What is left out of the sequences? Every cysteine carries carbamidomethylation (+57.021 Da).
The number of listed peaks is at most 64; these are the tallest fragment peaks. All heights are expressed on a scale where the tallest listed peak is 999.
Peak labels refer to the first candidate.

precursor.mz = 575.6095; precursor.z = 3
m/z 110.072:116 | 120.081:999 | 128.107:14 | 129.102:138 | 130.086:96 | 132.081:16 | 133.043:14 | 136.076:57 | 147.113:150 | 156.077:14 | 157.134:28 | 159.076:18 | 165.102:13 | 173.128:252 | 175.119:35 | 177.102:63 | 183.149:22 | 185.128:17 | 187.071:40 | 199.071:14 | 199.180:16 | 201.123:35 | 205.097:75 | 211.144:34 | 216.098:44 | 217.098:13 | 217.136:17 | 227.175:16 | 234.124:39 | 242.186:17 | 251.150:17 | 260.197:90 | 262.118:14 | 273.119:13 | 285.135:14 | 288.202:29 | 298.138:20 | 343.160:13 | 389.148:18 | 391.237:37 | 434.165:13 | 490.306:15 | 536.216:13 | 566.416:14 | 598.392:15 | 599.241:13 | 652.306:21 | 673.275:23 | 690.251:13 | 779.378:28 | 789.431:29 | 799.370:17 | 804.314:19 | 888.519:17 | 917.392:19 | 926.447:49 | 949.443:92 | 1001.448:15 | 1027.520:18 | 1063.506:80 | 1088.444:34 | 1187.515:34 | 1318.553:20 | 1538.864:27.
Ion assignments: 147.113 y(1), 260.197 y(2), 391.237 y(3), 490.306 y(4), 779.378 y(6), 926.447 y(7), 1063.506 y(8), 205.097 b(2), 799.370 b(7), 129.102 y(1)-H2O, 130.086 y(1)-NH3, 242.186 y(2)-H2O, 177.102 a(2), 159.076 GE-CO internal, 187.071 GE internal, 216.098 SQ internal, 251.150 LH internal, 285.135 HF internal, 389.148 CEV internal, 536.216 FCEV internal, 110.072 imm H, 120.081 imm F, 133.043 imm C(cam)
Assignment: FGESQLHFCEVMLK - very strong
Modified residues: only the fixed ones | Elemental formula: C77H117N19O22S2 | Theoretical neutral mass: 1723.8062 Da | Precursor error: +0.3 ppm | Bond coverage: 8 of 13 | Residues the ladder does not order: F1-G2, E3-L6, C9-E10

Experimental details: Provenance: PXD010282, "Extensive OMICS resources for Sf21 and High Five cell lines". Species in the dataset: Spodoptera frugiperda and Trichoplusia ni. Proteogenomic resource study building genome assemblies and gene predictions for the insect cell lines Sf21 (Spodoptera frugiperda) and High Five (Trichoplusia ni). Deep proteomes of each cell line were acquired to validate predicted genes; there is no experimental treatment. Conditions of this sample: strain: Sf21; material: cells; extract: tryptic peptides, high pH reversed-phase prefractionated; method: MaxQuant Andromeda peak list, HCD FTMS. Enzyme: trypsin. These are deconvoluted peaks, so an ion of higher charge, the precursor included, can appear at its 1+ m/z.